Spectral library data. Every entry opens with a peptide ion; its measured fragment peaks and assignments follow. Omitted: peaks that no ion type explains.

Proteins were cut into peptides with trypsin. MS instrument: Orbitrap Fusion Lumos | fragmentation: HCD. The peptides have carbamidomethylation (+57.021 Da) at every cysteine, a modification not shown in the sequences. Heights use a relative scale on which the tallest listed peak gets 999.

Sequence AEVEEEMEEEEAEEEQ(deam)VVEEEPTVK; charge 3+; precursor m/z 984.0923
147.11 313 y(1)
201.09 118 b(2)
300.16 124 b(3)
388.14 179 internal-EEE
444.28 756 y(4)
556.30 151 y(5)-NH3
558.24 127 b(5)
573.33 309 y(5)
687.28 236 b(6)
702.37 463 y(6)
813.40 115 y(7)-H2O
818.32 244 b(7)
831.41 881 y(7)
930.48 999 y(8)
947.36 269 b(8)
1029.55 309 y(9)
1076.41 295 b(9)
1158.59 219 y(10)
1205.46 177 b(10)
1287.65 130 y(11)
1334.49 246 b(11)
1405.52 186 b(12)
1416.67 121 y(12)
1534.57 161 b(13)
1663.63 102 b(14)
Certainty: 99%

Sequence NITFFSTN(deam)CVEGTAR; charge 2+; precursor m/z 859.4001
120.08 380 F immonium
133.04 37 C(cam) immonium
159.08 35 internal-GT
175.12 205 y(1)
187.07 52 internal-EG
197.13 44 internal-IT-H2O
200.14 999 a(2)
201.12 85 internal-VE-CO
211.11 77 b(2)-NH3
215.14 47 internal-IT
221.13 314 internal-TF-CO
228.13 494 b(2)
229.12 37 internal-VE
246.16 57 y(2)
249.12 172 internal-TF
311.17 587 b(3)-H2O
312.16 59 b(3)-NH3
329.18 212 b(3)
396.19 41 internal-TFF
404.23 330 y(4)
458.24 99 b(4)-H2O
533.27 154 y(5)
632.34 110 y(6)
792.37 68 y(7)
890.37 38 y(8)-NH3
907.40 245 y(8)
1008.44 327 y(9)
1077.47 71 y(10)-H2O
1095.48 919 y(10)
1224.53 52 y(11)-H2O
1225.53 62 y(11)-NH3
1242.54 778 y(11)
1389.61 426 y(12)
1472.65 42 b(13)
1473.64 42 y(13)-NH3
1490.66 462 y(13)
Certainty: 98%